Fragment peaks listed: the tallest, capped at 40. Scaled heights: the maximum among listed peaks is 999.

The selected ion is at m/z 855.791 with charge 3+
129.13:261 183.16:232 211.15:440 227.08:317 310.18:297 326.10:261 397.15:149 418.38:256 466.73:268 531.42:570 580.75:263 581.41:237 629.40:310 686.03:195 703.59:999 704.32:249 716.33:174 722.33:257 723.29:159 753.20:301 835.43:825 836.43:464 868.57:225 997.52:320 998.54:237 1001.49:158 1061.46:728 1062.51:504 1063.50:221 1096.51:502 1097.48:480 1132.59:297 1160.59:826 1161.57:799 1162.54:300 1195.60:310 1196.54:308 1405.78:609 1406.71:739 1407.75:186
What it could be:
1. GHRIEEIPEVPLVVEDKVESYK (prob. 0.99)
Mods: none
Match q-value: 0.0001
Precursor neutral mass: 2564.351 Da
Order not shown by the fragments: G1-E6, D16-E19, Y21-K22
Ion assignments:
129.13 → y1-H2O
310.18 → y2
397.15 → y3
418.38 → b7++
466.73 → b8++
531.42 → b9++
580.75 → b10++
629.40 → b11++
686.03 → b12++
703.59 → y12++
704.32 → b6-H2O
722.33 → b6
753.20 → y13++ or y6
835.43 → b7
836.43 → b7 isotope
868.57 → y7
997.52 → y8
998.54 → y8 isotope
1061.46 → b9
1062.51 → b9 isotope
1096.51 → y9
1132.59 → a10
1160.59 → b10
1195.60 → y10
1405.78 → y12

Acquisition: Sample species: Xenopus laevis. Recorded for this sample: material: egg extract; extract: biotinylated H3.3 N-terminal tail peptide pull-down, streptavidin beads. The enzyme used for digestion was trypsin. Fragmentation by HCD; spectra measured on Orbitrap Fusion. Fragment m/z values are accurate only to about 0.5.